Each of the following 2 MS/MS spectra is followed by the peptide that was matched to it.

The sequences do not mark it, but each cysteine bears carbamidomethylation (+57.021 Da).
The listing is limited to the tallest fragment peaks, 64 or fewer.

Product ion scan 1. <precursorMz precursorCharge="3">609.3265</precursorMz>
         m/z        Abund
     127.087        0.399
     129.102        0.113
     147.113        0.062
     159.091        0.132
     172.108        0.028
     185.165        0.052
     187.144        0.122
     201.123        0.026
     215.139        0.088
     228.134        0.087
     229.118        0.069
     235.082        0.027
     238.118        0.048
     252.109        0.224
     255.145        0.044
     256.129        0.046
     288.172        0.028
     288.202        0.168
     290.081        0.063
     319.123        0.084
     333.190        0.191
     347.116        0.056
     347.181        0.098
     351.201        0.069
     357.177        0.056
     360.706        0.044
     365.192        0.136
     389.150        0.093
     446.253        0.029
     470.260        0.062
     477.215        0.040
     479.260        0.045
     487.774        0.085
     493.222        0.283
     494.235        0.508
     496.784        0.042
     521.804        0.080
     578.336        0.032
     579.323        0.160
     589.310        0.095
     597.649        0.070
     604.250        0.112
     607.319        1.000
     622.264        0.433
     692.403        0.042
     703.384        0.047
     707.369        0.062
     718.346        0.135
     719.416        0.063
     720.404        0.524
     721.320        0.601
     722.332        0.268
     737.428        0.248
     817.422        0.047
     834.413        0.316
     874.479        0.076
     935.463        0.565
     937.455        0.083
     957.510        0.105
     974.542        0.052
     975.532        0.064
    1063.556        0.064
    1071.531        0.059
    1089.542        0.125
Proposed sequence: HNLEIIK[Carbamyl]TLVECWK
Estimated confidence: 99%
Mods: carbamylation on K7
Measured neutral mass: 1824.958 Da
Assignments:
y(1) 147.113
y(2) 333.190
y(3) 493.222
y(4) 622.264
y(6) 834.413
y(7) 935.463
b(2) 252.109
b(3) 365.192
b(4) 494.235
b(5) 607.319
b(6) 720.404
b(6) 2+ 360.706
b(7) 2+ 446.253
b(8) 2+ 496.784
y(1)-H2O 129.102
y(4)-H2O 604.250
y(8)-NH3 1089.542
b(2)-NH3 235.082
b(3)-H2O 347.181
b(5)-H2O 589.310
b(6)-NH3 703.384
b(7)-NH3 874.479
b(8)-H2O 974.542
b(8)-NH3 975.532
b(8)-H2O 2+ 487.774
a(5) 579.323
a(6) 692.403
internal-TL-CO 187.144
internal-VE-CO 201.123
internal-TL 215.139
internal-NL 228.134
internal-VE 229.118
internal-EC 290.081
internal-CW-CO 319.123
internal-CW 347.116
internal-NLE 357.177
internal-VEC 389.150
internal-NLEI 470.260
Imm-W 159.091

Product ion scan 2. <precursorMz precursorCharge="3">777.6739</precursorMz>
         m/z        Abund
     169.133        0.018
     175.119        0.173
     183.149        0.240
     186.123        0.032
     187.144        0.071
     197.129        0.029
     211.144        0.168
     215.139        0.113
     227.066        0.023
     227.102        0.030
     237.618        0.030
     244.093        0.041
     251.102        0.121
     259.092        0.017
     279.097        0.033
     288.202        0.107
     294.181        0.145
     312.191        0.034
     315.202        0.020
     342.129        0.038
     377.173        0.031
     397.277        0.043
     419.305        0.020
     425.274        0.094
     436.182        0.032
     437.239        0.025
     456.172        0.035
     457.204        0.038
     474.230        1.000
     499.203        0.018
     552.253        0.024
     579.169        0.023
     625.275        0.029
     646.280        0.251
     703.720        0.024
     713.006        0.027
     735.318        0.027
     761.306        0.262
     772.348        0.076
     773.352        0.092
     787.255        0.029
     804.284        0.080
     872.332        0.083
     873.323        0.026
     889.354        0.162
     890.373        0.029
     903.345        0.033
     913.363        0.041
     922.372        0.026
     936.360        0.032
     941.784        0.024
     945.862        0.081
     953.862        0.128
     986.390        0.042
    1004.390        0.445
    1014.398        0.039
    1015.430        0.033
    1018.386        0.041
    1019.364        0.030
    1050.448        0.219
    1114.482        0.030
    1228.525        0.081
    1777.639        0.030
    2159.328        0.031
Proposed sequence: LTPLPEDNSM[Oxidation]NVDQDGDPSDR
Estimated confidence: 99%
Mods: oxidation on M10
Measured neutral mass: 2330.000 Da
Assignments:
y(1) 175.119
y(3) 377.173
y(4) 474.230
y(4) 2+ 237.618
y(6) 646.280
y(7) 761.306
y(8) 889.354
y(9) 1004.390
y(17) 2+ 953.862
b(2) 215.139
b(3) 312.191
b(4) 425.274
y(4)-NH3 457.204
y(8)-NH3 872.332
y(8)-H2O 2+ 436.182
y(9)-H2O 986.390
b(2)-H2O 197.129
b(3)-H2O 294.181
a(2) 187.144
a(4) 397.277
internal-PL-CO 183.149
internal-PL 211.144
internal-PE 227.102
internal-DQ 244.093
internal-PED 342.129
internal-PLPE 437.239
internal-PEDN 456.172

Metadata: The sample was sourced from Homo sapiens. Recorded for this sample: strain: LoVo. Proteins were proteolysed with trypsin. The spectra were recorded with HCD fragmentation.